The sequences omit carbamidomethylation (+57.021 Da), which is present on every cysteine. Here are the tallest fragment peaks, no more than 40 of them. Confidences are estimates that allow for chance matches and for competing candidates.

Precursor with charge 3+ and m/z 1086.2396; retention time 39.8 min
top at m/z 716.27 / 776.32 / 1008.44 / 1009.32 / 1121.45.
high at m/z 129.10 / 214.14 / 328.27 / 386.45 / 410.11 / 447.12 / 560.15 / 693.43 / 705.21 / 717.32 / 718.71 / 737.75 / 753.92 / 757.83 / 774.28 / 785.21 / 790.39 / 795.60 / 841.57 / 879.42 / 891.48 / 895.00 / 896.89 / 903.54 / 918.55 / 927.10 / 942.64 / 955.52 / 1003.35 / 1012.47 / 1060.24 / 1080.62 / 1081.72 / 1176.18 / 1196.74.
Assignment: SGFSPLHLAAQGGNVDMVQLLLEYGVISAAAK
Reliability: good, 90%
Other possibilities: -
Mods: none
Calculated monoisotopic mass: 3255.6962 Da
Bond coverage: 11 of 31
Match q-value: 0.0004
Protein match: Ankyrin (Ank, Q24241)
Residues: 661-692
Organism: Drosophila melanogaster
Observed mass: 3255.697 Da
What each peak is: 447.12 -> y5; 560.15 -> y6; 716.27 -> y8; 717.32 -> y8 M+1; 718.71 -> b15++; 776.32 -> b16++; 879.42 -> y9; 891.48 -> b18++; 955.52 -> b19++; 1003.35 -> b20-NH3++ or b20-H2O++; 1008.44 -> y10; 1009.32 -> y10 M+1; 1012.47 -> b20++; 1121.45 -> y11

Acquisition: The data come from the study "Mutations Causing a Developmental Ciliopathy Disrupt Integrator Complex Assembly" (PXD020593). Species in the dataset: Drosophila melanogaster and Homo sapiens. Sample conditions: strain: S2. The sample was digested using trypsin. MS instrument: Orbitrap Fusion. Fragments were measured at unit resolution, so match them within 0.5 m/z.